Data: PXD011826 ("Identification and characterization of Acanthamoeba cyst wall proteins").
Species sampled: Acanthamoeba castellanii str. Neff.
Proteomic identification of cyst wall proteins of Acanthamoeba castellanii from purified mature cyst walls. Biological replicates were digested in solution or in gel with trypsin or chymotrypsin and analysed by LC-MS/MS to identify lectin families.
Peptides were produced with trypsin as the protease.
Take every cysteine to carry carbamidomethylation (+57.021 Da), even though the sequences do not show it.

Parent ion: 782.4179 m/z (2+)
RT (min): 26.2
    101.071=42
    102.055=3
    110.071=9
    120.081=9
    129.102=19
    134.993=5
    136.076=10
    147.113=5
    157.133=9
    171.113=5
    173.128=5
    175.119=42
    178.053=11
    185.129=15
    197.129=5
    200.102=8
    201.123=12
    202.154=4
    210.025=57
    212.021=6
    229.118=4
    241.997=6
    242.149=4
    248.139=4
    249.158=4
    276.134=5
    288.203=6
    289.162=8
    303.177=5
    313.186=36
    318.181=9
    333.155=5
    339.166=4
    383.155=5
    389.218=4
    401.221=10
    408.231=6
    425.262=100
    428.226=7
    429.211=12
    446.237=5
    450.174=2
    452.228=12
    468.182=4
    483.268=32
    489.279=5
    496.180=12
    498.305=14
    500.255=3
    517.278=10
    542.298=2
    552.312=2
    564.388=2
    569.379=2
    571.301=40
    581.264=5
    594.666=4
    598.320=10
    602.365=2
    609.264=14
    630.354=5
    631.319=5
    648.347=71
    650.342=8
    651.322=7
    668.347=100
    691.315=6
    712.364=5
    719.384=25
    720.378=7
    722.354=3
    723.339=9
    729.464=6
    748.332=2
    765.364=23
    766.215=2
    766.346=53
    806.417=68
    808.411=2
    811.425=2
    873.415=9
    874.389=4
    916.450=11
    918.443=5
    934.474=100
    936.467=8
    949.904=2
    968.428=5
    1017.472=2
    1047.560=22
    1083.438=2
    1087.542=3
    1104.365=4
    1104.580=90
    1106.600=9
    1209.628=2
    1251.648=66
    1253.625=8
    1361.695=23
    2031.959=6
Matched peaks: 101.071: Imm-Q; 120.081: Imm-F; 136.076: Imm-Y; 157.133: a2; 171.113: GI internal; 175.119: y1; 185.129: b2; 197.129: PV internal; 200.102: AQ internal; 242.149: IQ internal; 248.139: QF-CO internal; 276.134: QF internal; 289.162: y2; 313.186: b3; 318.181: FGI internal; 333.155: QFG internal; 446.237: QFGI internal; 452.228: y3; 489.279: a5; 500.255: b5-NH3; 517.278: b5; 631.319: y5-NH3; 648.347: y5; 719.384: y6; 806.417: y7; 934.474: y8; 1047.560: y9; 1104.580: y10; 1251.648: y11; 1361.695: y12-H2O
Proposed sequence: LAQFGIQSAPVYNR
How sure: 0.99
Lower-ranked matches: none
PTMs: none
Molecular formula: C71H110N20O20
Monoisotopic mass: 1562.8205 Da
Backbone bonds with an ion: 11 of 13
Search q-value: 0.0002
From protein: CBS domain containing protein (ACA1_031950, L8H414)
Location: 41-54
Species: Acanthamoeba castellanii
Neutral mass: 1562.821 Da